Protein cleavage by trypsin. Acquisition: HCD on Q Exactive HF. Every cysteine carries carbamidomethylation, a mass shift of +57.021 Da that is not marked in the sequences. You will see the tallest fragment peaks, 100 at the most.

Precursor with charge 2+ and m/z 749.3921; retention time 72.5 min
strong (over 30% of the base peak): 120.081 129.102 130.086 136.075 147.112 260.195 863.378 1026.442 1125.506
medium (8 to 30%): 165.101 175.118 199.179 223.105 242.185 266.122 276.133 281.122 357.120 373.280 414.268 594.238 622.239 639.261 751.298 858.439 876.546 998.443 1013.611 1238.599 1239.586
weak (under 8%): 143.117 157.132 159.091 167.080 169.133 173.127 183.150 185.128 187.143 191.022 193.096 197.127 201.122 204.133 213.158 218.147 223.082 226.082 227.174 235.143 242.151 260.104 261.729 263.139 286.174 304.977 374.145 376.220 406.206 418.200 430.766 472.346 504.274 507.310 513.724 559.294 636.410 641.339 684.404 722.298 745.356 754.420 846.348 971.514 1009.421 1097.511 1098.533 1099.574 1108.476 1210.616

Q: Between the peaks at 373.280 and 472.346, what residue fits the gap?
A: Observed 99.066, residue mass 99.068, matched to valine (V).

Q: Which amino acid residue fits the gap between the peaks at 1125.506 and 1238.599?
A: The gap comes to 113.093. The residue that fits is leucine or isoleucine (L/I), residue mass 113.084.

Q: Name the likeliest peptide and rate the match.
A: (pyro)-QNMQHQLYVILK [very high]

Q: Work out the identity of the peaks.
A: y1-H2O 129.102, y1-NH3 130.086, imm. Y 136.075, y1 147.112, int IL-CO 199.179, int VI 213.158, b2 226.082, int IL 227.174, int YV-CO 235.143, int QL 242.151, y2-H2O 242.185, int MQ 260.104, y2 260.195, int YV 263.139, int QH 266.122, b3 357.120, y3 373.280, int NMQ 374.145, int LYV 376.220, y4 472.346, y8²⁺ 507.310, b8²⁺ 513.724, a5 594.238, b5 622.239, b7-NH3 846.348, b7 863.378, y7 876.546, a8 998.443, b8-NH3 1009.421, y8 1013.611, b8 1026.442, a9 1097.511, b9-NH3 1108.476, b9 1125.506, b10 1238.599

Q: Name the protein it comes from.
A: Centrosomal protein of 55 kDa (Cep55, Q8BT07), residues 370 to 381.